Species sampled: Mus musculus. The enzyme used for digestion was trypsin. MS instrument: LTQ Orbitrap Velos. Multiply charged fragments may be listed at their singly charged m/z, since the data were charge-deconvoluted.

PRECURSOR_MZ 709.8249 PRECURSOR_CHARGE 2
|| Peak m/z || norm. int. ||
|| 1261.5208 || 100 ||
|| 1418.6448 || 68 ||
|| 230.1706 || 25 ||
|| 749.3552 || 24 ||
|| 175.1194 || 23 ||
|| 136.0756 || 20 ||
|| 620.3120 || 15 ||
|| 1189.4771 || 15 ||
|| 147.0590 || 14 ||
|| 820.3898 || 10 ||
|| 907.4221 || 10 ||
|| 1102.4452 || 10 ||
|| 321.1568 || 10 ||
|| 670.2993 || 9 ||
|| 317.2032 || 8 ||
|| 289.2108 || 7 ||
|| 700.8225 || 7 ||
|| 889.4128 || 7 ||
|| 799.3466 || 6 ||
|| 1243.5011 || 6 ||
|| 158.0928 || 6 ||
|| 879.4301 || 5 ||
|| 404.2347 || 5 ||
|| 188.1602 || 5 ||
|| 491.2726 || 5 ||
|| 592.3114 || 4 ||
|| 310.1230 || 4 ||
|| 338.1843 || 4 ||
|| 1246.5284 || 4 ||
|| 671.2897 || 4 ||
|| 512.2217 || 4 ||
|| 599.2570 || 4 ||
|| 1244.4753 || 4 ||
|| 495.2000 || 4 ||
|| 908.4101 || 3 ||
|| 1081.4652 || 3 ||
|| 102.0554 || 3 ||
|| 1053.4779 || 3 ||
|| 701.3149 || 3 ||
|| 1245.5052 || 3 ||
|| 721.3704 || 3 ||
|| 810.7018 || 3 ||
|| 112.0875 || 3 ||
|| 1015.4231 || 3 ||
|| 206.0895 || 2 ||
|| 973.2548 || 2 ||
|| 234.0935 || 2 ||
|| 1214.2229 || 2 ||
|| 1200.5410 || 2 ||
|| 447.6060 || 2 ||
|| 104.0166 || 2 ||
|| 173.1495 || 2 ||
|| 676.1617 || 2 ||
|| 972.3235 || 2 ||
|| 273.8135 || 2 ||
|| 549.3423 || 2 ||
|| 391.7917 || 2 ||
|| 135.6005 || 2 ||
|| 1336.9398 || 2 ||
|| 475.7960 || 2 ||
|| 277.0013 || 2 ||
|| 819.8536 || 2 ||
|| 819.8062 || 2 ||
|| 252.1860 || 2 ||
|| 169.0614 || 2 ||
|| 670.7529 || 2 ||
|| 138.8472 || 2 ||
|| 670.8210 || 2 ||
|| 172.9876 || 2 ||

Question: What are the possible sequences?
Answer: [TMT6plex]-SSSEEASC[Propionamide]YR 0.99

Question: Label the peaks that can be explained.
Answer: 102.0554 [imm(E)], 112.0875 [imm(R-NH3)], 136.0756 [imm(Y)], 158.0928 [y1-NH3], 175.1194 [y1], 230.1706 [cleaved tag], 289.2108 [a1], 317.2032 [b1], 321.1568 [y2-NH3], 338.1843 [y2], 404.2347 [b2], 491.2726 [b3], 495.2000 [y3-NH3], 512.2217 [y3], 592.3114 [a4], 599.2570 [y4], 620.3120 [b4], 670.2993 [y5], 700.8225 [precursor-H2O^2+], 701.3149 [precursor-NH3^2+], 749.3552 [b5], 799.3466 [y6], 820.3898 [b6], 879.4301 [a7], 889.4128 [b7-H2O], 907.4221 [b7], 1015.4231 [y8], 1053.4779 [a8], 1081.4652 [b8], 1102.4452 [y9], 1418.6448 [precursor]

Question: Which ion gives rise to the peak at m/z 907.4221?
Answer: Assignment for m/z 907.4221: b7, i.e. the first 7 residues (SSSEEAS), charge 1+.

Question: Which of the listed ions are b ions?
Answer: b1, b2, b3, b4, b5, b6, b7 and b8.

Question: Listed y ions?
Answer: y1, y2, y3, y4, y5, y6, y8 and y9.

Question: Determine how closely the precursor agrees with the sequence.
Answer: The m/z calculates to 709.8246, so the error is +0.4 ppm.